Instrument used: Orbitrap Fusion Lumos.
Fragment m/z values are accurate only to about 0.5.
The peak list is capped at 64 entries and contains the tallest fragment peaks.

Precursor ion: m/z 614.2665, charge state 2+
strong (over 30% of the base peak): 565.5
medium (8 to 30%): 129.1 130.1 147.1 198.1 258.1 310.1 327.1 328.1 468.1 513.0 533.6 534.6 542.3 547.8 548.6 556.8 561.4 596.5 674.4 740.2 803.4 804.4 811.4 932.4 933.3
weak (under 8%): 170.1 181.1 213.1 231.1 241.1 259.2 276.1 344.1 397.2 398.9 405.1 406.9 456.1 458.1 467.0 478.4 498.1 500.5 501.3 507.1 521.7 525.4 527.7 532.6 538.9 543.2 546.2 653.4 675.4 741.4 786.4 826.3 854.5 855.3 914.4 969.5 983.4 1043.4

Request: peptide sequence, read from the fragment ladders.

For precursor m/z 614.2665 and charge 2+: neutral mass 1226.518 Da.

y ladder as read from the C-terminus, with water plus a proton (19.018) as the base:
y1 147.1: +128.1 = K/Q
y2 276.1: +129.0 = E
y3 405.1: +129.0 = E
y4 561.4: +156.3 = R
y5 674.4: +113.0 = L/I
y6 803.4: +129.0 = E
y7 932.4: +129.0 = E
Spacing between the final y ion and MH+: 295.1 = a stretch of undetermined residues

Partial sequence: (295.1 Da)EELREE(K/Q). L is written for L/I.

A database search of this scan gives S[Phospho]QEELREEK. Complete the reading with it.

295.1 = S[Phospho]Q (calculated 295.057)
The peptide's calculated mass is 1226.518 Da.

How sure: 99%
Matched peaks:
129.1  y1-H2O+
147.1  y1+
198.1  b2-H3PO4+
258.1  y2-H2O+
276.1  y2+
327.1  b3-H3PO4+
397.2  a3+
405.1  y3+
456.1  b4-H3PO4+
561.4  y4+
565.5  precursor-H3PO4++
674.4  y5+
675.4  y5+ isotope
786.4  y6-NH3+
803.4  y6+
804.4  y6+ isotope
854.5  b7-H3PO4+
914.4  y7-H2O+
932.4  y7+
933.3  y7+ isotope
983.4  b8-H3PO4+
1043.4  y8-NH3+